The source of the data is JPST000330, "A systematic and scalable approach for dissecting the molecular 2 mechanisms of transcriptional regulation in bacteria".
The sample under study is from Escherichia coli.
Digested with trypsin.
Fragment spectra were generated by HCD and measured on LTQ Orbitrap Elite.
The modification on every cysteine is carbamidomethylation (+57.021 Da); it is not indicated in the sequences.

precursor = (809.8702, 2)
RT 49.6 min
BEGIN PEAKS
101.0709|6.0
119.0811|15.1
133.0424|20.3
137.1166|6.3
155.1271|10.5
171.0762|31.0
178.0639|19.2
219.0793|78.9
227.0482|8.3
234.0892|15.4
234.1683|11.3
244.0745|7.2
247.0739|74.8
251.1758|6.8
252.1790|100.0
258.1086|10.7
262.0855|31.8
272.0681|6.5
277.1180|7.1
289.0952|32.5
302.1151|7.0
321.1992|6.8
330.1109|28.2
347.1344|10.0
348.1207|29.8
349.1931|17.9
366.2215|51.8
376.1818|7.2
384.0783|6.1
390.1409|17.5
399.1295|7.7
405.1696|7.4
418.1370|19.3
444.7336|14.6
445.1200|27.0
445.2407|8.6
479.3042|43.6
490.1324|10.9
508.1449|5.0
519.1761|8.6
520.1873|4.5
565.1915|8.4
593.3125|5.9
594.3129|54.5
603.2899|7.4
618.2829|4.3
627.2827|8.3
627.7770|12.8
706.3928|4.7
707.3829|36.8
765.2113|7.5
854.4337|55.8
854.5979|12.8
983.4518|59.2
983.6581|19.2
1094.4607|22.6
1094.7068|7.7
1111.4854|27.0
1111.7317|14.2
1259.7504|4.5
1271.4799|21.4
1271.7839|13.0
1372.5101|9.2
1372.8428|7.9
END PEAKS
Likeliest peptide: DMTCQEFIDLNPK(+8)
Certainty: near certain
Modified residues: a heavy SILAC label on K13 | Elemental formula: C62[13C]6H107N15[15N]2O24S2 | Monoisotopic mass: 1617.7258 Da | Precursor mass error: +0.0 ppm | Matched intensity: 50% | Protein: Acid stress chaperone HdeB (hdeB, P0AET2) | Organism: Escherichia coli | Order not shown by the fragments: D1-M2, C4-D9
Peak identities:
BEGIN PEAKS
101.0709|6.0 imm Q
119.0811|15.1 unassigned
133.0424|20.3 imm C(cam)
137.1166|6.3 y1-H2O
155.1271|10.5 y1
171.0762|31.0 unassigned
178.0639|19.2 unassigned
219.0793|78.9 a2
227.0482|8.3 unassigned
234.0892|15.4 internal-TC-CO
234.1683|11.3 y2-H2O
244.0745|7.2 internal-TC-H2O
247.0739|74.8 b2
251.1758|6.8 unassigned
252.1790|100.0 y2
258.1086|10.7 internal-QE
262.0855|31.8 internal-TC
272.0681|6.5 unassigned
277.1180|7.1 internal-EF
289.0952|32.5 internal-CQ
302.1151|7.0 unassigned
321.1992|6.8 unassigned
330.1109|28.2 b3-H2O
347.1344|10.0 unassigned
348.1207|29.8 b3
349.1931|17.9 y3-NH3
366.2215|51.8 y3
376.1818|7.2 internal-FID
384.0783|6.1 unassigned
390.1409|17.5 internal-TCQ
399.1295|7.7 unassigned
405.1696|7.4 internal-QEF
418.1370|19.3 internal-CQE
444.7336|14.6 unassigned
445.1200|27.0 unassigned
445.2407|8.6 unassigned
479.3042|43.6 y4
490.1324|10.9 unassigned
508.1449|5.0 unassigned
519.1761|8.6 unassigned
520.1873|4.5 unassigned
565.1915|8.4 unassigned
593.3125|5.9 unassigned
594.3129|54.5 unassigned
603.2899|7.4 unassigned
618.2829|4.3 unassigned
627.2827|8.3 unassigned
627.7770|12.8 unassigned
706.3928|4.7 unassigned
707.3829|36.8 unassigned
765.2113|7.5 unassigned
854.4337|55.8 unassigned
854.5979|12.8 unassigned
983.4518|59.2 unassigned
983.6581|19.2 unassigned
1094.4607|22.6 unassigned
1094.7068|7.7 unassigned
1111.4854|27.0 unassigned
1111.7317|14.2 unassigned
1259.7504|4.5 unassigned
1271.4799|21.4 unassigned
1271.7839|13.0 unassigned
1372.5101|9.2 unassigned
1372.8428|7.9 unassigned
END PEAKS